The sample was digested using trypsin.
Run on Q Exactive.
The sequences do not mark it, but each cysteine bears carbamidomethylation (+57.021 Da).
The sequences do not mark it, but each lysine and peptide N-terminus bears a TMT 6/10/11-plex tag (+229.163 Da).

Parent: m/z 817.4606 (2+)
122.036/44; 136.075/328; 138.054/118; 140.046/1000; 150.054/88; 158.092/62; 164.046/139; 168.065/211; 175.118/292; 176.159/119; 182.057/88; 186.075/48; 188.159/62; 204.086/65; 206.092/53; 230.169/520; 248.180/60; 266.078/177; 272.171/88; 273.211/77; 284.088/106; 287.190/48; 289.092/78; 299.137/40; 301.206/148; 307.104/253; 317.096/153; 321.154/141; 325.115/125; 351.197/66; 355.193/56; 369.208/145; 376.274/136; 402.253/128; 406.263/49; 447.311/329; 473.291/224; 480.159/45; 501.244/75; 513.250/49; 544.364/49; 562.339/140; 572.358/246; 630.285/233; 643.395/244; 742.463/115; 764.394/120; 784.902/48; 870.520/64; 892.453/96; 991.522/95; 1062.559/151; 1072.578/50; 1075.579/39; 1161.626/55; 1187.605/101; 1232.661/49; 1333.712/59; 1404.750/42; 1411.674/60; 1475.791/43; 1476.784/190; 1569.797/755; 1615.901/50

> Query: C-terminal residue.
Lysine, written K.

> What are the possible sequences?
ATAVAVQSDDAK (confidence 0.99)

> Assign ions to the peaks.
376.274 = y(1), 447.311 = y(2), 562.339 = y(3), 764.394 = y(5), 892.453 = y(6), 991.522 = y(7), 1062.559 = y(8), 1161.626 = y(9), 1232.661 = y(10), 1333.712 = y(11), 301.206 = b(1), 402.253 = b(2), 473.291 = b(3), 572.358 = b(4), 643.395 = b(5), 742.463 = b(6), 870.520 = b(7), 1072.578 = b(9), 1187.605 = b(10), 273.211 = a(1), 544.364 = a(4), 230.169 = intact tag

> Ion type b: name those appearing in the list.
b1, b2, b3, b4, b5, b6, b7, b9 and b10.

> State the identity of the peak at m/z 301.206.
At m/z 301.206: b(1), corresponding to the first residue (A), charge 1+.

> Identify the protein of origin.
Dynactin subunit 4 (NEMVEDRAFT_v1g128647, A7SR94), residues 128 to 139.

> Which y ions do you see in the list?
y1, y2, y3, y5, y6, y7, y8, y9, y10 and y11.